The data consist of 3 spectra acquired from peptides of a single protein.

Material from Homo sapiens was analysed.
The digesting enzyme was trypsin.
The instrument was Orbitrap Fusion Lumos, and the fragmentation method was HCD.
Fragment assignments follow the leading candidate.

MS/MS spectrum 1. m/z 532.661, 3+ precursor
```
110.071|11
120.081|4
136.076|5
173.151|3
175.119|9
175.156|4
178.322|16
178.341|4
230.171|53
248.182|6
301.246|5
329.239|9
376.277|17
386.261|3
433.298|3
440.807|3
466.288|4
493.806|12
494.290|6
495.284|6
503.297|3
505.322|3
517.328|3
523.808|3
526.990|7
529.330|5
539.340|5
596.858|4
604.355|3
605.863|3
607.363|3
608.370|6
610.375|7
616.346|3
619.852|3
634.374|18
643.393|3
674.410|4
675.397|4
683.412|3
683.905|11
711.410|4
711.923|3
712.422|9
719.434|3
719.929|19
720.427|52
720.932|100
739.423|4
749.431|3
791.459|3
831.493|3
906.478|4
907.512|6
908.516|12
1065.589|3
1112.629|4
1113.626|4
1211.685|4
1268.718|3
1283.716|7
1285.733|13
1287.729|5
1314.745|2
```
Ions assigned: 376.277 y1 +K[+229.1629]; 539.340 y2 +Y; 610.375 y3 +A; 739.423 y4 +E; 605.863 y6^2 +NK[+229.1629]; 634.374 y7^2 +G; 329.239 b1 +[+229.1629]-V; 386.261 b2 +G; 493.806 b5^2 +NK[+229.1629]E; 529.330 b6^2 +A; 596.858 y6-H2O^2; 301.246 a1; 526.990 precursor-NH3^3; 136.076 immonium Y; 230.171 whole tag
Best match: [+229.1629]-VGNK[+229.1629]EAYK[+229.1629]
Certainty: 99%

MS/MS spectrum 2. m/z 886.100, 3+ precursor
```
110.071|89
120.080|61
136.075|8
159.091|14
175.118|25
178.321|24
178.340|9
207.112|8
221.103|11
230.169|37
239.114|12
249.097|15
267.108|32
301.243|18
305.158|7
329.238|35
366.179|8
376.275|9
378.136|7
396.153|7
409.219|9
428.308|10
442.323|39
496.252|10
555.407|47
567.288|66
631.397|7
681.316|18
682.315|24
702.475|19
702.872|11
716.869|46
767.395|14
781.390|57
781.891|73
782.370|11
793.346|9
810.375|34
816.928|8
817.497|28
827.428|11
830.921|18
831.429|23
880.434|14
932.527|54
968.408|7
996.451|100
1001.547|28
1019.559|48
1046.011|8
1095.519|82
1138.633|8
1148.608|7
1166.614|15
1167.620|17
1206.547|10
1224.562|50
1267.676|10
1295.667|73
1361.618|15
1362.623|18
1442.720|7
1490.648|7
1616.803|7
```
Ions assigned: 175.118 y1 +R; 409.219 y3 +SF; 496.252 y4 +S; 567.288 y5 +A; 682.315 y6 +D; 810.375 y7 +Q; 996.451 y8 +W; 1095.519 y9 +V; 1224.562 y10 +E; 1361.618 y11 +H; 681.316 y11^2; 1490.648 y12 +E; 329.238 b1 +[+229.1629]-V; 442.323 b2 +L; 555.407 b3 +I; 702.475 b4 +F; 817.497 b5 +D; 932.527 b6 +D; 1019.559 b7 +S; 1295.667 b9 +FE; 716.869 b10^2 +H; 781.390 b11^2 +E; 830.921 b12^2 +V; 305.158 y2-NH3; 793.346 y7-NH3; 1206.547 y10-H2O; 1001.547 b7-H2O; 1148.608 b8-H2O; 301.243 a1; 1267.676 a9; 239.114 internal-EH-CO; 249.097 internal-EH-H2O; 267.108 internal-EH; 366.179 internal-HEV; 396.153 internal-EHE; 110.071 immonium H; 120.080 immonium F; 159.091 immonium W; 230.169 whole tag; 781.891 b11^2 M+1; 831.429 b12^2 M+1; 1362.623 y11 M+1
Best match: [+229.1629]-VLIFDDSFEHEVWQDASSFR
Certainty: 99%

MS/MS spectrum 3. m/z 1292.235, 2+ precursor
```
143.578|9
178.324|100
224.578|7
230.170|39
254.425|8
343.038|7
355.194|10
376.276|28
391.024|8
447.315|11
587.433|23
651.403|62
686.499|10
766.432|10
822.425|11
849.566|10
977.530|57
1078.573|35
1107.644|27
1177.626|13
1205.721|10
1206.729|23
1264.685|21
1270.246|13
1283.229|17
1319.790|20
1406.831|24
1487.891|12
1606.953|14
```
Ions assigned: 376.276 y1 +K[+229.1629]; 447.315 y2 +A; 651.403 y4 +GF; 766.432 y5 +D; 977.530 y7 +PN; 1078.573 y8 +T; 1177.626 y9 +V; 1264.685 y10 +S; 587.433 b1 +[+229.1629]-K[+229.1629]; 686.499 b2 +V; 849.566 b3 +Y; 1107.644 b5 +EE; 1206.729 b6 +V; 1319.790 b7 +L; 1406.831 b8 +S; 1606.953 b10 +VT; 1487.891 b9-H2O; 1283.229 precursor-H2O^2; 230.170 whole tag
Best match: [+229.1629]-K[+229.1629]VYEEVLSVTPNDGFAK[+229.1629]
Certainty: 99%

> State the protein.
Aspartyl/asparaginyl beta-hydroxylase (ASPH, Q12797).

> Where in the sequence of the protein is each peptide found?
KVYEEVLSVTPNDGFAK (475-491), VGNKEAYK (538-545), VLIFDDSFEHEVWQDASSFR (716-735).

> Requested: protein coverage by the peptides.
That is 45 of 758 residues, so 6%.